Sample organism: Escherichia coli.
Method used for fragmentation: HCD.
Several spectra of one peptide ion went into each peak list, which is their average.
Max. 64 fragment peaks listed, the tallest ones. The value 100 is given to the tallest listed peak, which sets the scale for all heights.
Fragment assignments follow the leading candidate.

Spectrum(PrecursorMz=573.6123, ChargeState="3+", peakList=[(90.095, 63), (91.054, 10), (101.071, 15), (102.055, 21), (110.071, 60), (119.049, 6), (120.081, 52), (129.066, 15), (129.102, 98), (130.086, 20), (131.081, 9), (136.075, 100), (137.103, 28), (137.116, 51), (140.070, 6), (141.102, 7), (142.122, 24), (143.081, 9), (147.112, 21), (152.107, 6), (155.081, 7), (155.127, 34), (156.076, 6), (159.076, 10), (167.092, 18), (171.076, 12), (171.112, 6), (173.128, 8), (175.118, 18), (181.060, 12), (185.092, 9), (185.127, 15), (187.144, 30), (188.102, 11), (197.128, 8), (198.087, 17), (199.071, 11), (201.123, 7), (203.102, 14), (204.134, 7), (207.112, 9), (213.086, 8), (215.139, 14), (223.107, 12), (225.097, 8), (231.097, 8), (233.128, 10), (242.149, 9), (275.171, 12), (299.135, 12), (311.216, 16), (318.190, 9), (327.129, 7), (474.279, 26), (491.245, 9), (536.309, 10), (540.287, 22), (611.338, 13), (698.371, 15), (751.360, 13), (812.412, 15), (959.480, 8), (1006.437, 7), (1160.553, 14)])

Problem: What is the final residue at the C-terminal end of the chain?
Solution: That is lysine (K).

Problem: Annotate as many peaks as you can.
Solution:
| m/z | ion |
|---|---|
| 102.055 | immonium E |
| 110.071 | immonium H |
| 120.081 | immonium F |
| 136.075 | immonium Y |
| 137.116 | y1-H2O |
| 155.127 | y1 |
| 187.144 | a2 |
| 197.128 | b2-H2O |
| 215.139 | b2 |
| 311.216 | y3 |
| 474.279 | y4 |
| 611.338 | y5 |
| 698.371 | y6 |
| 812.412 | y7 |
| 959.480 | y8 |
| 1160.553 | y11 |

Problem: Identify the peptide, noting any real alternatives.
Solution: ITNTEGGSFNSHYGVK[Label:13C(6)15N(2)]
P(correct): 99%
Could also be: none

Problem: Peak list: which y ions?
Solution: y1, y3, y4, y5, y6, y7, y8 and y11.